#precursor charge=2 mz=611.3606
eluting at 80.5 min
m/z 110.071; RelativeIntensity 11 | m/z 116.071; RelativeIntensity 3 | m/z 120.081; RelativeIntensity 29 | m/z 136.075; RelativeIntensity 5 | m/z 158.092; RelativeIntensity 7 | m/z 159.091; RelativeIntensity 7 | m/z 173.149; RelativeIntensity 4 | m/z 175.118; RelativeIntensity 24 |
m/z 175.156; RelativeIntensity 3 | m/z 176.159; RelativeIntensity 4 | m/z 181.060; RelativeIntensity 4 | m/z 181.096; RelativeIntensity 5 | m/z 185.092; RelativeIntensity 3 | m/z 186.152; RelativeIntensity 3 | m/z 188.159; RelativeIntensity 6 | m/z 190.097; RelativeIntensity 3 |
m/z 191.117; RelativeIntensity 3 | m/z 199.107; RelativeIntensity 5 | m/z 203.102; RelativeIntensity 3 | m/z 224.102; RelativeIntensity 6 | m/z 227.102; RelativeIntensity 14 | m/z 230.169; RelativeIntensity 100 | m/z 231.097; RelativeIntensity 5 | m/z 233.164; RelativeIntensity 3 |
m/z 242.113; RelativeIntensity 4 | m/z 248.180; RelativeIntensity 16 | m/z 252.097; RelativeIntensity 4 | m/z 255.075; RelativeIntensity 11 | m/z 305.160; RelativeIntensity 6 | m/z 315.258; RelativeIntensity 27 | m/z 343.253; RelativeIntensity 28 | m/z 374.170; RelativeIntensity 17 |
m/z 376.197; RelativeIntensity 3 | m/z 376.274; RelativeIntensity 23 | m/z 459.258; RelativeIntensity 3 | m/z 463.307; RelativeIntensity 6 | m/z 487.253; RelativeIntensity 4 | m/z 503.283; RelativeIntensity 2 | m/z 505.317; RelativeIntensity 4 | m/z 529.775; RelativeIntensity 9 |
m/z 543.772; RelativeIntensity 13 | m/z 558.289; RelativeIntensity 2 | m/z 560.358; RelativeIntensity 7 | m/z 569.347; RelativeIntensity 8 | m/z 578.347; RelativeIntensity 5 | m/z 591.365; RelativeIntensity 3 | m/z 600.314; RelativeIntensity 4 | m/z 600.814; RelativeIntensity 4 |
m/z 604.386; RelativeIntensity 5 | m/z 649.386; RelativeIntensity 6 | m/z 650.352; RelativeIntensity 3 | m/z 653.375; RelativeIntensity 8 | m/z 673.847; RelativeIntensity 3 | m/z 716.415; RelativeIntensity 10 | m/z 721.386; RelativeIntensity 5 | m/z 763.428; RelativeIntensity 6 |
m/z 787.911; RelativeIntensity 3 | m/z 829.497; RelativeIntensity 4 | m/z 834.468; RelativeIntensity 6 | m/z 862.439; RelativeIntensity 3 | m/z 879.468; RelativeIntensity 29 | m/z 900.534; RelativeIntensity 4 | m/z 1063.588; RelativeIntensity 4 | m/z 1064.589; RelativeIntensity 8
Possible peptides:
#1 (tmt)-IPEFIAFR - 99%
Monoisotopic mass: 1220.7120 Da
Mass error: -4.4 ppm
Explained intensity: 54%
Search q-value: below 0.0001
Protein: N-alpha-acetyltransferase 25, NatB auxiliary subunit (Naa25, Q8BWZ3)
Residues: 593-600
Organism: Mus musculus
Assignments: tag ion 230.169, y7 879.468, immonium F 120.081, b1 343.253, a1 315.258, y1 175.118, int PEF 374.170, b4 716.415, b3 569.347, y5 653.375, y1-NH3 158.092, y2-NH3 305.160, int PEFI 487.253, b5 829.497, b6 900.534, y3-NH3 376.197, y7-NH3 862.439, int PEFIA 558.289

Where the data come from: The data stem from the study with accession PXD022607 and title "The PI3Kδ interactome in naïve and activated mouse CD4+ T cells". Taxon: Mus musculus. Conditions of this sample: material: CD4+ T cell blasts; extract: streptavidin affinity purification; mixed: p110δ-AviTag vs control pull-down, unstimulated vs TCR-stimulated. Enzymatic digestion was performed using trypsin. Run on Q Exactive Plus, fragmented with HCD.